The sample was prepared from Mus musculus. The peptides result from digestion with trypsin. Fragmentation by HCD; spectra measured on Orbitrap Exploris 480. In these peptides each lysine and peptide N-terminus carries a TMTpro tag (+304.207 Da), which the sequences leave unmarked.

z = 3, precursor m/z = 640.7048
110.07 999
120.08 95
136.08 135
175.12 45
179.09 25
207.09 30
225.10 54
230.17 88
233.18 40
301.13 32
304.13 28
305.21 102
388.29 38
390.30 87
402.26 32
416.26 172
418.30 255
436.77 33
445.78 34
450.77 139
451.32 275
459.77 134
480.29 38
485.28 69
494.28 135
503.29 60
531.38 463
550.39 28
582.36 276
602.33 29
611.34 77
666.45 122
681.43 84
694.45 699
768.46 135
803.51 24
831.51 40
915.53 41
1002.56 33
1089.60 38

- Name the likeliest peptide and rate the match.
  ILYHSSFSVMK (0.99)

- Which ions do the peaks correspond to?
  110.07: Imm-H | 120.08: Imm-F | 136.08: Imm-Y | 207.09: int HS-H2O | 225.10: int HS | 301.13: int YH | 305.21: intact tag | 390.30: a1 | 416.26: b4++ | 418.30: b1 | 450.77: b5-H2O++ | 451.32: y1 | 459.77: b5++ | 494.28: b6-H2O++ | 503.29: b6++ | 531.38: b2 | 582.36: y2 | 611.34: b8-H2O++ | 666.45: a3 | 681.43: y3 | 694.45: b3 | 768.46: y4 | 803.51: a4 | 831.51: b4 | 915.53: y5 | 1002.56: y6 | 1089.60: y7